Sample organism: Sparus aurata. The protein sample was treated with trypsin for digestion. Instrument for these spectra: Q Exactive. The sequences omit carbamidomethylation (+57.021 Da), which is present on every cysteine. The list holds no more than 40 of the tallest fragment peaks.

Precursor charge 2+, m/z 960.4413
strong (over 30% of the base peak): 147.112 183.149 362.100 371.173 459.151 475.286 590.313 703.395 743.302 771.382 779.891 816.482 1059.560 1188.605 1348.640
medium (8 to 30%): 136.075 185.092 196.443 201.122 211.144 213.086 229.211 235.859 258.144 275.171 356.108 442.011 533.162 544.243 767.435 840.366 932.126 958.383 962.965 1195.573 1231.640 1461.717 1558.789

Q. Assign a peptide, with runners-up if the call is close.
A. MDDPLCENEILDSLQK
ID confidence: 99%

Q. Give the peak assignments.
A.
147.112 → y1
275.171 → y2
475.286 → y4
590.313 → y5
703.395 → y6
816.482 → y7
1059.560 → y9
1188.605 → y10
1348.640 → y11
1461.717 → y12
1558.789 → y13
779.891 → y13++
362.100 → b3
459.151 → b4
258.144 → y2-NH3
771.382 → y13-NH3++
183.149 → PL-CO internal
185.092 → DP-CO internal
201.122 → SL internal
211.144 → PL internal
213.086 → DP internal
371.173 → PLC internal
533.162 → CENE internal
743.302 → PLCENE internal

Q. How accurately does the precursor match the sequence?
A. The computed m/z is 960.4399; the error is therefore +1.5 ppm.